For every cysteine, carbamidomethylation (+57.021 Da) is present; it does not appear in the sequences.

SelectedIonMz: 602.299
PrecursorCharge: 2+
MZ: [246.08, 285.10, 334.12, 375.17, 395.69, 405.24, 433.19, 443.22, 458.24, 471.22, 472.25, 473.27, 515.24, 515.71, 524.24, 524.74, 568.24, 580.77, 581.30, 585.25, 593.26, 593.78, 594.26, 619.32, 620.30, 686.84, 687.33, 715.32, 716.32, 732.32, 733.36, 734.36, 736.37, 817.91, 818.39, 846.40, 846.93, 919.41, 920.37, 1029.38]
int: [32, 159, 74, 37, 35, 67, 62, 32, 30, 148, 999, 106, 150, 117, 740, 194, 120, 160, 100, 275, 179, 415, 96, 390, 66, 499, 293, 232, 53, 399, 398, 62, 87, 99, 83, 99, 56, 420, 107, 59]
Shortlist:
  GVQWNFPEAR	high, 99%
PTMs: none; Formula: C55H78N16O15; Theoretical neutral mass: 1202.5833 Da; Cleavages seen: 7 of 9; Protein: TetH (tetH, A4ZV25); Position in protein: 103-112; Stretches of unproven order: G1-V2, A9-R10
What each peak is:
* 246.08 = y2
* 285.10 = b3
* 375.17 = y3
* 443.22 = a4
* 471.22 = b4
* 472.25 = y4
* 473.27 = y4 13C
* 515.24 = y8-H2O 2+
* 524.24 = y8 2+
* 568.24 = b5-NH3
* 585.25 = b5
* 593.26 = prec-H2O 2+
* 619.32 = y5
* 620.30 = y5 13C
* 715.32 = b6-NH3 or y6-H2O
* 732.32 = b6
* 733.36 = y6
* 734.36 = y6 13C
* 919.41 = y7
* 920.37 = y7 13C

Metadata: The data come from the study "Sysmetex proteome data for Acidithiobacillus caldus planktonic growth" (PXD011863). The sample was sourced from Acidithiobacillus caldus. Conditions of this sample: material: planktonic cells. The sample was digested using trypsin. What were the spectra measured on? LTQ Orbitrap Elite. The fragment scans are low resolution (about ±0.5 m/z).